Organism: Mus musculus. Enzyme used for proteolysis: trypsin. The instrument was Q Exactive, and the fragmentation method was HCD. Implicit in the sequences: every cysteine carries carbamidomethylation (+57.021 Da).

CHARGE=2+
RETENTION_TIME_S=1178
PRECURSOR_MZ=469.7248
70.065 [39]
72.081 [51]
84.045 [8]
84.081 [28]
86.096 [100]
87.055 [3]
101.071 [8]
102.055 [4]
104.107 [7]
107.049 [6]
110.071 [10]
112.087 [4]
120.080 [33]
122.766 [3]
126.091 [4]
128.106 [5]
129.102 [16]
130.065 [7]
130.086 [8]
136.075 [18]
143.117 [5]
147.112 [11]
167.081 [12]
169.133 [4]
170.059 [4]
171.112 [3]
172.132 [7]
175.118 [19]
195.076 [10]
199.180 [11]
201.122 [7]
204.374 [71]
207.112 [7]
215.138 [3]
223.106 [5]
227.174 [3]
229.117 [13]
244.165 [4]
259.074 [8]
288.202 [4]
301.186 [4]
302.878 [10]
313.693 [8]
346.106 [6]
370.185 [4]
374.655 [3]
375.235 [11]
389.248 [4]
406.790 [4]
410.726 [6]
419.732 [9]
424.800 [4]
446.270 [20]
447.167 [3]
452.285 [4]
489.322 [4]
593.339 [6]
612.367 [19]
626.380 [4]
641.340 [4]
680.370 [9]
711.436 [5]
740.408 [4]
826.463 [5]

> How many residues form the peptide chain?
Residue count: 8.

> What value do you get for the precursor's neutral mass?
937.435 Da, from (m/z − 1.00728) × 2.

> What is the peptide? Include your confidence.
1) [-17.0265]-QM[+15.9949]SFASIR - 0.90

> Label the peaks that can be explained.
175.118 is y1, 288.202 is y2, 375.235 is y3, 446.270 is y4, 593.339 is y5, 680.370 is y6, 259.074 is b2, 346.106 is b3, 195.076 is b2-CH4SO, 84.045 is a1, 86.096 is immonium L/I, 101.071 is immonium Q, 112.087 is immonium R-NH3, 120.080 is immonium F

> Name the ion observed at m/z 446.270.
Identity of m/z 446.270: y4 - the last 4 residues (ASIR), charge 1+.